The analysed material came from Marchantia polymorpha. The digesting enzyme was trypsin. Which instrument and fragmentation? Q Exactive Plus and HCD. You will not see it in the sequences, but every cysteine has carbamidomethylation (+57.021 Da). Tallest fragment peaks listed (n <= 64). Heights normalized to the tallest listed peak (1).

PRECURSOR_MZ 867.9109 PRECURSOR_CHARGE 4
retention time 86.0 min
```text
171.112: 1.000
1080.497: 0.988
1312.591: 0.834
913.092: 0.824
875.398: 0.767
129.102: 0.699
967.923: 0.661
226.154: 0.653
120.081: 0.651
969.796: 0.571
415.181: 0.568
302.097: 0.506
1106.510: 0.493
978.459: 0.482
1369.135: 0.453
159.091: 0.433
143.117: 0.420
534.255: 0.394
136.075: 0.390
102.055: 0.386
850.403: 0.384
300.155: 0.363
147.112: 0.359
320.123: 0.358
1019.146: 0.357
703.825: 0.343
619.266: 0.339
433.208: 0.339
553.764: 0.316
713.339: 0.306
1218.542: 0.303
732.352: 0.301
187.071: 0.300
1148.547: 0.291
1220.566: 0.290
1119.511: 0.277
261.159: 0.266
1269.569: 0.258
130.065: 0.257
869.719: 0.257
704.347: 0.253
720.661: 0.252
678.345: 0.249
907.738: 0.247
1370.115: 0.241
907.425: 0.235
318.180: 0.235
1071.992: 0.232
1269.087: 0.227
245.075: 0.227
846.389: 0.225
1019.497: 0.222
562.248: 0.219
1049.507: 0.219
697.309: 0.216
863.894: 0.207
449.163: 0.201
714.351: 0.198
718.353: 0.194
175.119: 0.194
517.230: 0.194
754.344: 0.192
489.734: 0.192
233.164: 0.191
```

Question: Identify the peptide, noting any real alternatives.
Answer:
  LGEDFGIISTFEPKPMQGDWNGAGAHTNYSTK | 99%

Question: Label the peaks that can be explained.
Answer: {"171.112": "b2+", "1080.497": "y20++", "1312.591": "y24++", "913.092": "y25+++", "875.398": "y24+++", "129.102": "y1-H2O+", "967.923": "y18++", "226.154": "internal PK", "120.081": "imm. F", "969.796": "y27+++", "415.181": "b4+", "302.097": "internal GED", "1106.510": "y11+", "978.459": "y9+", "1369.135": "y25++", "159.091": "imm. W", "143.117": "a2+", "534.255": "a5+", "136.075": "imm. Y", "102.055": "imm. E", "850.403": "y7+", "300.155": "b3+", "147.112": "y1+", "320.123": "internal DFG", "703.825": "y13++", "619.266": "b6+", "433.208": "internal DFGI", "553.764": "y11++", "713.339": "y6+", "1218.542": "y22++", "732.352": "b7+", "187.071": "internal GE", "1220.566": "y12+", "720.661": "y20+++", "1370.115": "b26-NH3++", "318.180": "internal FGI", "1071.992": "y20-NH3++", "1269.087": "y23++", "245.075": "internal ED", "846.389": "y23+++", "562.248": "b5+", "1049.507": "y10+", "449.163": "internal GEDF", "714.351": "b7-H2O+", "489.734": "y9++"}